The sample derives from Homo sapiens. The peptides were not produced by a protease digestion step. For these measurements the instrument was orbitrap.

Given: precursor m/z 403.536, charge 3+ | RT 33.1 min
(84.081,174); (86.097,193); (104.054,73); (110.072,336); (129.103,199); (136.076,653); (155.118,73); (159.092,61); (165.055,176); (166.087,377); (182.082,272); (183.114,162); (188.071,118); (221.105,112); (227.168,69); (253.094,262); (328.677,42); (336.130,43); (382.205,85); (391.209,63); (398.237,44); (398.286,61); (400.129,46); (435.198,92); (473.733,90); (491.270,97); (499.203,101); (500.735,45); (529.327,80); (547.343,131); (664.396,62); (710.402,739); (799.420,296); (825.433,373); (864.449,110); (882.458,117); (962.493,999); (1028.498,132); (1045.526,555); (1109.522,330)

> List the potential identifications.
VM[Oxidation]HDLRKMY
Estimated confidence: 99%

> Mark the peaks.
y7 962.49 | y5 710.40 | immonium Y 136.08 | y8-CH4SO 1045.53 | y6 825.43 | immonium H 110.07 | y8 1109.52 | y1 182.08 | internal HD 253.09 | immonium L/I 86.10 | immonium K-NH3 84.08 | b2-CH4SO 183.11 | b4 499.20 | b4-CH4SO 435.20 | prec-CH4SO+++ 382.21 | internal LRKM 529.33 | immonium M 104.05 | internal LRK 398.29 | internal M[Oxidation]HD 400.13

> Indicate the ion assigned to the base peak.
The peak at m/z 962.493 comes from y7, that is, the last 7 residues (HDLRKMY), charge 1+.

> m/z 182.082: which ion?
m/z 182.082: y1, the last residue (Y), charge 1+.